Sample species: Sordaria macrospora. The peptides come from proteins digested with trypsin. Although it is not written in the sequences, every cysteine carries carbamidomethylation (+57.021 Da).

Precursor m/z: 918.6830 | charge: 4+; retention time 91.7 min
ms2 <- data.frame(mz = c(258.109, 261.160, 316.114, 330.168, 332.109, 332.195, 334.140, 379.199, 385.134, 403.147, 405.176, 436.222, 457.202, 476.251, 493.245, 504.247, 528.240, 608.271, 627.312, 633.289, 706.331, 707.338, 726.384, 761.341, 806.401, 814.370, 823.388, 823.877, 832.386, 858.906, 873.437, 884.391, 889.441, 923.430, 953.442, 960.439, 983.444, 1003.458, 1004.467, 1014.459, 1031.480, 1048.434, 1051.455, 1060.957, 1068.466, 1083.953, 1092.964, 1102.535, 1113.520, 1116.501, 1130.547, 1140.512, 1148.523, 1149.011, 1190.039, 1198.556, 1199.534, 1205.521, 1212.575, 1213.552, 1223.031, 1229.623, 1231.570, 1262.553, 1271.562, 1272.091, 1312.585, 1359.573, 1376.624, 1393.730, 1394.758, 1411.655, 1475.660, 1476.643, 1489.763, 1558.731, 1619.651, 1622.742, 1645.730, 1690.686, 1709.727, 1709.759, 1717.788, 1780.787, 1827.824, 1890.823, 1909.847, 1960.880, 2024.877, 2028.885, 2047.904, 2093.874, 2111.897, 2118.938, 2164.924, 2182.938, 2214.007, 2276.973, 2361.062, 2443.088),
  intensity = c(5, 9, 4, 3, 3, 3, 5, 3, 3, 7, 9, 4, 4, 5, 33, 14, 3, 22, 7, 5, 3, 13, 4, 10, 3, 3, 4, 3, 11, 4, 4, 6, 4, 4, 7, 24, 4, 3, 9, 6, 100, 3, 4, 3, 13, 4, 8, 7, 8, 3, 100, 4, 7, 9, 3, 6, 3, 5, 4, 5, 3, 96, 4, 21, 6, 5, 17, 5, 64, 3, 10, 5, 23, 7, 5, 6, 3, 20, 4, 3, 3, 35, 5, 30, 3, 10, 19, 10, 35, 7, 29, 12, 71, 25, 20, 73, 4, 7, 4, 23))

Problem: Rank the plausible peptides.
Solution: {"FGEAVEQAQAVVFLASDEASFVNGHDM(ox)VVDGGMTK": "confident, 99%"}

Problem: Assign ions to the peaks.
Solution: 258.109 internal EQ, 261.160 internal FL, 316.114 internal DEA, 332.109 internal SDE, 332.195 internal FLA, 334.140 b3, 379.199 y3, 403.147 internal ASDE, 405.176 b4, 436.222 y4, 457.202 internal EQAQ, 476.251 a5, 493.245 y5, 504.247 b5, 608.271 y6, 633.289 b6, 707.338 y7, 761.341 b7, 806.401 y8, 814.370 b8-H2O, 832.386 b8, 889.441 y9-CH4SO, 953.442 y9, 960.439 b9, 1004.467 y10-CH4SO, 1014.459 b10-NH3, 1031.480 b10, 1051.455 y10-NH3, 1068.466 y10, 1113.520 y32 3+, 1130.547 b11, 1148.523 y22 2+, 1198.556 y12-CH4SO, 1205.521 y11, 1212.575 b12-NH3, 1213.552 y23-NH3 2+, 1229.623 b12, 1262.553 y12, 1271.562 y24 2+, 1312.585 y25-NH3 2+, 1359.573 y13-NH3, 1411.655 y27-H2O 2+, 1475.660 y14, 1489.763 b14, 1558.731 y15-CH4SO, 1622.742 y15, 1709.759 y16, 1780.787 y17, 1909.847 y18, 1960.880 y19-CH4SO, 2024.877 y19, 2047.904 y20-CH4SO, 2093.874 y20-H2O, 2111.897 y20, 2118.938 y21-CH4SO, 2164.924 y21-H2O, 2182.938 y21, 2443.088 y23

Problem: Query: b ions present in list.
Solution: b3, b4, b5, b6, b7, b8, b9, b10, b11, b12 and b14.